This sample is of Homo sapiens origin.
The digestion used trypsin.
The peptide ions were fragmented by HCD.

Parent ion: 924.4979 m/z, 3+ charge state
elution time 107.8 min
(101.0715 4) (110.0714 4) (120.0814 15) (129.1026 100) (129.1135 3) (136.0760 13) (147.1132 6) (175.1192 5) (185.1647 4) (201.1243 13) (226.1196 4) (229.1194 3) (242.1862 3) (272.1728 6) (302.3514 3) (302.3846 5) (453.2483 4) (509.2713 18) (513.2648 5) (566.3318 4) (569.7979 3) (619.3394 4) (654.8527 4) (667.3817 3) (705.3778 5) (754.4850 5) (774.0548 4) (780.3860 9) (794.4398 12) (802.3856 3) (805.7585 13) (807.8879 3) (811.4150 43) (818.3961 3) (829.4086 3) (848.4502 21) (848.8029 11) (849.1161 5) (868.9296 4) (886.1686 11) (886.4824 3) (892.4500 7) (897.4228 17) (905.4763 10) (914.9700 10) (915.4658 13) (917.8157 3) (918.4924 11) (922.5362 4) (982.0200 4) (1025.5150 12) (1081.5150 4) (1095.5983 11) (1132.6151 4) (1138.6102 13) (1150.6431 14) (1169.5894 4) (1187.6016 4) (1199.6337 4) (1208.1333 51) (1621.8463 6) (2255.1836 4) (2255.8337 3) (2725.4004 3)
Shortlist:
1. DIKPQNLLLDPDTAVLKLC(cam)DFGSAK | 0.90
Mods: carbamidomethylation on C19 | Chemical formula: C123H203N31O39S | Monoisotopic mass: 2770.4575 Da | Backbone bonds with an ion: 15 of 24 | Taxon: Homo sapiens | Measured neutral mass: 2770.472 Da | Order not fixed by the main ion series: D1-I2, P4-Q5, N6-L7, P11-D12, L18-D20, F21-A24
Interpreted peaks: 147.1132 (y1), 509.2713 (y5), 897.4228 (y8), 1025.5150 (y9), 513.2648 (y9(2+)), 1138.6102 (y10), 569.7979 (y10(2+)), 619.3394 (y11(2+)), 654.8527 (y12(2+)), 705.3778 (y13(2+)), 1621.8463 (y15), 811.4150 (y15(2+)), 868.9296 (y16(2+)), 982.0200 (y18(2+)), 1095.5983 (y20(2+)), 1208.1333 (y22(2+)), 805.7585 (y22(3+)), 229.1194 (b2), 922.5362 (b8), 1150.6431 (b10), 129.1026 (y1-H2O), 1199.6337 (y22-NH3(2+)), 1132.6151 (b10-H2O), 201.1243 (a2), 918.4924 (precursor-H2O(3+)), 226.1196 (PQ internal), 242.1862 (IK internal), 453.2483 (PQNL internal), 566.3318 (PQNLL internal), 101.0715 (imm. Q), 120.0814 (imm. F)